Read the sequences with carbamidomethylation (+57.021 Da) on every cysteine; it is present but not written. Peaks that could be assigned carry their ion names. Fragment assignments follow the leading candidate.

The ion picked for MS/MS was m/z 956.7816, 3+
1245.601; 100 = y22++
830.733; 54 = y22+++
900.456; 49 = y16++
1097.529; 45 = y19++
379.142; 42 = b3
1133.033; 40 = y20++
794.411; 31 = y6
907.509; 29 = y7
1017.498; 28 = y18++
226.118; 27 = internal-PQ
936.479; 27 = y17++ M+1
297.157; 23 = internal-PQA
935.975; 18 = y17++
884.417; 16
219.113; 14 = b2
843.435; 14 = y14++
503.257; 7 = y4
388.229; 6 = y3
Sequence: AFCPQACYAGGPGNFSYLLYKDVNR
Confidence in the match: confident
Molecular formula: C129H186N34O37S2
Monoisotopic mass: 2867.3160 Da
Precursor error: +2.4 ppm
Share of listed intensity explained: 97%
Bonds covered: 12 of 24
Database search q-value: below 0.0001
From protein: S-ureidoglycine aminohydrolase (allE, Q88H35)
Location: 244-268
Species: Pseudomonas putida
Neutral mass: 2867.323 Da
Order not shown by the fragments: A1-F2, P4-Q5, P12-L18, Y20-K21, V23-R25

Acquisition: Sample species: Pseudomonas putida KT2440. Cells grown in M9 glucose + casamino acids to mid-log (OD580 ~1.0); whole-cell proteome trypsin digested; label-free LC-MS/MS on Agilent 1200 nanoLC with LTQ Orbitrap XL; MaxQuant/Perseus quantification. The sample: strain: PaW85 (KT2440 isogenic); material: whole cells; genotype: truA deletion; medium: M9 glucose + casamino acids; time: mid-log phase. Enzyme used for proteolysis: trypsin. Spectra were acquired on LTQ Orbitrap XL.